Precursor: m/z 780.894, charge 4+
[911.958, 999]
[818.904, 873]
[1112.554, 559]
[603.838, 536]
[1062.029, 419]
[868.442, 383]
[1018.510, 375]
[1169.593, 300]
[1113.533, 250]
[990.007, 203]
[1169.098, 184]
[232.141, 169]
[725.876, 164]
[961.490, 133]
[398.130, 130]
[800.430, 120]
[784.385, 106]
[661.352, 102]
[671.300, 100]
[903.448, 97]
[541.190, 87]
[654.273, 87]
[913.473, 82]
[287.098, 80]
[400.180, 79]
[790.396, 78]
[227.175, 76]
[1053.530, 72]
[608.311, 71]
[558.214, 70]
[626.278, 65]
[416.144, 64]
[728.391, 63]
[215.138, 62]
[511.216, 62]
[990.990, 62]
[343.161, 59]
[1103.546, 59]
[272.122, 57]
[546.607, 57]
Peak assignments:
* 232.141 = y2 +GR
* 800.430 = y8
* 603.838 = y11++ +HIR
* 661.352 = y12++ +D
* 725.876 = y13++ +E
* 790.396 = y14++ +E
* 818.904 = y15++ +G
* 868.442 = y16++ +V
* 911.958 = y17++ +S
* 608.311 = y17+++
* 961.490 = y18++ +V
* 990.007 = y19++ +G
* 1018.510 = y20++ +G
* 1062.029 = y21++ +S
* 1112.554 = y22++ +T
* 1169.098 = y23++ +I
* 272.122 = b3 +AAE
* 558.214 = b6 +GND
* 671.300 = b7 +L
* 784.385 = b8 +I
* 903.448 = y17-NH3++
* 1053.530 = y21-NH3++
* 1103.546 = y22-H2O++
* 541.190 = b6-NH3
* 654.273 = b7-NH3
* 215.138 = int(IT)
* 227.175 = int(LI)
* 287.098 = int(GND)
* 343.161 = int(NDL)
* 416.144 = int(EGND)
* 1169.593 = y23++ isotope
First choice: AAEGNDLIITSGGVSVGEEDHIRPAVTAEGR
Probability correct: 99%
Molecular formula: C130H214N40O49; Calculated monoisotopic mass: 3119.5483 Da; Backbone bonds with an ion: 18 of 30; Organism: Cupriavidus metallidurans; Observed mass: 3119.547 Da; Residues whose order the peaks leave open: A1-E3, G4-D6, H21-R23, P24-E29, G30-R31

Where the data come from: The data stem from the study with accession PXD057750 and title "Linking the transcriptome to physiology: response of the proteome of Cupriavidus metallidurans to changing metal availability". Sample: Cupriavidus metallidurans CH34. Experimental condition: medium: Tris-buffered mineral salt medium with sodium gluconate. Proteolysis was carried out with trypsin. The fragmentation method was HCD, and the measurements were made on Orbitrap Exploris 480.